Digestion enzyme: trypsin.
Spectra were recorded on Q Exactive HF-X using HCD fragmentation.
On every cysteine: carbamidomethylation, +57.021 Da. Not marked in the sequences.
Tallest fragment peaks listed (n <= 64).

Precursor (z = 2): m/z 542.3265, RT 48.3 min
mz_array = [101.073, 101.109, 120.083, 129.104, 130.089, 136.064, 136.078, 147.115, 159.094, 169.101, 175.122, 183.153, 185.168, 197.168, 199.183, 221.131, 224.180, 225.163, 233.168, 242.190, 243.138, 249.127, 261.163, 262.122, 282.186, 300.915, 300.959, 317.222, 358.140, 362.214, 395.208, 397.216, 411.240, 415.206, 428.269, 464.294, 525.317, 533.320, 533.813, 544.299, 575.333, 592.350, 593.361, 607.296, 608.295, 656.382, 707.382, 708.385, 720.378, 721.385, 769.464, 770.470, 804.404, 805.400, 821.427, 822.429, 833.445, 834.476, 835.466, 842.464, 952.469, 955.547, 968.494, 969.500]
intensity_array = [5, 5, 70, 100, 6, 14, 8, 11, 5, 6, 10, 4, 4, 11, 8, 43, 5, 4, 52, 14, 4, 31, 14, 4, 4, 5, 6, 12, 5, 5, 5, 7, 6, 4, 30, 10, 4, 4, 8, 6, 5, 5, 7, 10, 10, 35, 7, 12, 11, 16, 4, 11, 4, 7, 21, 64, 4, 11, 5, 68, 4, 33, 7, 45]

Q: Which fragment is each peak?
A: 101.109 a1, 159.094 imm(W), 175.122 y1, 224.180 b2-H2O, 225.163 b2-NH3, 242.190 b2, 397.216 b7-NH3++, 411.240 b3-NH3, 415.206 int. LWD, 428.269 b3, 533.320 precursor-H2O++, 533.813 precursor-NH3++, 656.382 b5, 842.464 y7, 955.547 y8

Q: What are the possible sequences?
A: KLWDLPGVR
Certainty: almost certain
Runners-up: none close

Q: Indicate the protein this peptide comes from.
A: GTP cyclohydrolase 1 type 2 homolog (BTBSAS_230030, A0A2X0Q454, Brochothrix thermosphacta), residues 160 to 168 (not unique: other genes encoding it, 1).